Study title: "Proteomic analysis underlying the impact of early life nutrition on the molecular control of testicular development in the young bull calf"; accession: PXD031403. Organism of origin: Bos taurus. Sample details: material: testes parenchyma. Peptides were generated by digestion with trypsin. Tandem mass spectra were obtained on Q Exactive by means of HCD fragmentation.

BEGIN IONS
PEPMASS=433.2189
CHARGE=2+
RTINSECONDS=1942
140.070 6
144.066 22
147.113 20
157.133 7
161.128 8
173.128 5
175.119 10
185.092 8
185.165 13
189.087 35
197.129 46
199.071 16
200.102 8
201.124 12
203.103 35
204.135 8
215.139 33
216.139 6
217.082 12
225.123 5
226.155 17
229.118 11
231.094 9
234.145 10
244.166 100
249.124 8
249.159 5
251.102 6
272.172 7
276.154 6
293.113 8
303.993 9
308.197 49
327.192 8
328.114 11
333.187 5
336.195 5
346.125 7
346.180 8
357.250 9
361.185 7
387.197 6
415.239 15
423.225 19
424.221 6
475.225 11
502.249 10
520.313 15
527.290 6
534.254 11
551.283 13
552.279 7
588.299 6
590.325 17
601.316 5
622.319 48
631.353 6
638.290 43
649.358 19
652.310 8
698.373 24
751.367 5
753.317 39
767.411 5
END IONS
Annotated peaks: 147.113 (y1+) | 189.087 (a2+) | 199.071 (b2-H2O+) | 217.082 (b2+) | 226.155 (y2-H2O+) | 244.166 (y2+) | 328.114 (b3-H2O+) | 346.125 (b3+) | 357.250 (y3+) | 520.313 (y4+) | 649.358 (y5+)
Match: DTEYIPK - secure, 99%
Elemental formula: C39H60N8O14
Calculated mass: 864.4229 Da
Error: +0.4 ppm
Share of listed intensity explained: 27%
Cleavages seen: 5 of 6
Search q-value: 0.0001
Observed mass: 864.423 Da
Order taken from the database: D1-T2